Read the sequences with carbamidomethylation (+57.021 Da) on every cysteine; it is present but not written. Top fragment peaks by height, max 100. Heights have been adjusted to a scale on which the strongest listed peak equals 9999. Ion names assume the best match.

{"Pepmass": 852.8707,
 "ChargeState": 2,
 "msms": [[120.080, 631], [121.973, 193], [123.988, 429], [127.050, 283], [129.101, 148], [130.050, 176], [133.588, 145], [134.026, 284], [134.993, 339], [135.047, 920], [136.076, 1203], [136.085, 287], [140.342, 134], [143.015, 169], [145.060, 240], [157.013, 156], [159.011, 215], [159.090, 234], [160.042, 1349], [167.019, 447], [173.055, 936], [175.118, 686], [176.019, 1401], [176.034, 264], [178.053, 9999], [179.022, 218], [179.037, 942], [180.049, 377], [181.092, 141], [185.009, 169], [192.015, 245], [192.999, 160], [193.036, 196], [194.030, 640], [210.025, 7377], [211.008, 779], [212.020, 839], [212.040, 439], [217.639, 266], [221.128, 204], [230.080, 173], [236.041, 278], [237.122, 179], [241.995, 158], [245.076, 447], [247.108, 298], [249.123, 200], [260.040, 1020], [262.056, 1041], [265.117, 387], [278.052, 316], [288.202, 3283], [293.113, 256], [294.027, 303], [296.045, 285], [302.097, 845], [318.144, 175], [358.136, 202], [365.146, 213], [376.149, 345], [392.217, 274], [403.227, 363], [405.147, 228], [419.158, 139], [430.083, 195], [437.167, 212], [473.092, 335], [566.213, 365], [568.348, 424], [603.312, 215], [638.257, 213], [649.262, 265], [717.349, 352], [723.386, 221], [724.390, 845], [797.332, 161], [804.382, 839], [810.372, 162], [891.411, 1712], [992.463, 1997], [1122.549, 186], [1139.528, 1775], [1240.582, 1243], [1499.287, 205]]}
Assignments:
175.118  y1 +R
288.202  y2 +I
403.227  y3 +D
603.312  y5 +AE
717.349  y6 +N
804.382  y7 +S
891.411  y8 +S
992.463  y9 +T
1139.528  y10 +F
1240.582  y11 +T
173.055  b2 +GD
302.097  b3 +E
566.213  b5 +YT
145.060  a2
120.080  imm F
136.076  imm Y
Proposed peptides:
#1 GDEYTFTSSNAEDIR, very strong
Modified residues: none | Chemical formula: C71H105N19O30 | Mass error: -0.4 ppm | Cleavages seen: 12 of 14 | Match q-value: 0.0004 | Taxon: Mus musculus | Observed mass: 1703.727 Da

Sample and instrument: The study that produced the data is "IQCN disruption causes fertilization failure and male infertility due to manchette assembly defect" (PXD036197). This sample is of Mus musculus origin. The sample: strain: C57BL/6J; material: testis; time: 8 weeks of age; extract: calmodulin immunoprecipitation eluate. Protein cleavage by trypsin. Acquisition was done on Q Exactive HF. The peak lists were processed by MaxQuant, which moves fragments of known charge to their 1+ m/z.